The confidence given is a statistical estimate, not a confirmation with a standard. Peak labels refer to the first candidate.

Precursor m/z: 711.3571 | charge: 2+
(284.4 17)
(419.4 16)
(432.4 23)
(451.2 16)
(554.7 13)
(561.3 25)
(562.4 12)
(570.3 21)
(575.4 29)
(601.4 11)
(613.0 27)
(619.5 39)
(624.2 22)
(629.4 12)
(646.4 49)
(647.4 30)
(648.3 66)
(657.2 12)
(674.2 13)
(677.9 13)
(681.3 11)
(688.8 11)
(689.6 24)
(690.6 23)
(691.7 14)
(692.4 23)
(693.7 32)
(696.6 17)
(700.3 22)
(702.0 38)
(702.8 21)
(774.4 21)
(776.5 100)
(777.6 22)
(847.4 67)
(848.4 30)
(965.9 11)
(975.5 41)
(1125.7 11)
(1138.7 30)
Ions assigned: -
Candidate: no peptide assigned
Neutral mass: 1420.700 Da

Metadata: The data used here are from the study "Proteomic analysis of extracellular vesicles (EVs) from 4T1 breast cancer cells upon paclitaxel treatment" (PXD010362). Sample species: Mus musculus. Spectra from LTQ Orbitrap Elite. Fragment m/z values are accurate only to about 0.5.